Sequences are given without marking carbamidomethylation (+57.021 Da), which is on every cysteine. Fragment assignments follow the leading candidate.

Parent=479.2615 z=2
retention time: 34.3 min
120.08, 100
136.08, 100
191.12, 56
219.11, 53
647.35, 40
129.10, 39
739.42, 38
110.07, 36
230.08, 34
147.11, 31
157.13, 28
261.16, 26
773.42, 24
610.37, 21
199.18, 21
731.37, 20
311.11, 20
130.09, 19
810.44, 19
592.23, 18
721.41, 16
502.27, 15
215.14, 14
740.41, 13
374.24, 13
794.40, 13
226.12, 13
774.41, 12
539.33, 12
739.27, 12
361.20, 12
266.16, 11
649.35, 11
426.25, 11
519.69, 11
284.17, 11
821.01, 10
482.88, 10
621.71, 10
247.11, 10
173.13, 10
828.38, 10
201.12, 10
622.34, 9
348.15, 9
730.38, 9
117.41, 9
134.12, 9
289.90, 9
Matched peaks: y1 +K 147.11 | y2 +H 284.17 | y4 +AA 426.25 | y5 +L 539.33 | y6 +A 610.37 | y7 +E 739.42 | y8 +A 810.44 | b2 +FA 219.11 | b3 +E 348.15 | y1-18 129.10 | y1-17 130.09 | y2-18 266.16 | y7-18 721.41 | y7-18^2 361.20 | a2 191.12 | immonium H 110.07 | immonium F 120.08
Proposed peptides:
- FAEALAAHK: 99%
PTMs: none | Intensity explained: 46% | Backbone bonds with an ion: 7 of 8 | Protein match: Protein disulfide-isomerase (P4HB, P07237) | Residues: 34-42 | Protein's organism: Homo sapiens | Termini: one end was not made by the enzyme

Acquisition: Species: Homo sapiens. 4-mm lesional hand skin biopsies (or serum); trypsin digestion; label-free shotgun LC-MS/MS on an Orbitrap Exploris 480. Sample conditions: material: skin. Cleaved with trypsin. Data were collected with HCD fragmentation on Orbitrap Exploris 480.